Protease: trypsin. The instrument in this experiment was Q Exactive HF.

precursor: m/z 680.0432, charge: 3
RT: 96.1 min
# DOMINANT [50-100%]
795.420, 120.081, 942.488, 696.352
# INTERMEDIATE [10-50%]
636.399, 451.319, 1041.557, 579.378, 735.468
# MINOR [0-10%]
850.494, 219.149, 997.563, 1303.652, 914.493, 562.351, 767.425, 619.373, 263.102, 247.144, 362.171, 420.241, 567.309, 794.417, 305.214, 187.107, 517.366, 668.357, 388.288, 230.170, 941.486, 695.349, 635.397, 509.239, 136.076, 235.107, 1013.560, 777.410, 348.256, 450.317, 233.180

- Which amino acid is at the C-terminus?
  It is lysine (K).

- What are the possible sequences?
  [TMTpro]-DFEVFVFDVGQK[TMTpro]
Estimated probability: 0.99
Not ruled out: none in contention

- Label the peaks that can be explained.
  120.081 → imm(F)
219.149 → internal-VF-CO
235.107 → internal-FD-CO
247.144 → internal-VF
263.102 → internal-FD
305.214 → tag ion
362.171 → internal-VFD
420.241 → b1
451.319 → y1
509.239 → internal-FVFD
562.351 → y2-NH3
567.309 → b2
579.378 → y2
619.373 → y3-NH3
636.399 → y3
668.357 → a3
696.352 → b3
735.468 → y4
767.425 → a4
777.410 → b4-H2O
795.420 → b4
850.494 → y5
914.493 → a5
942.488 → b5
997.563 → y6
1013.560 → a6
1041.557 → b6
1303.652 → b8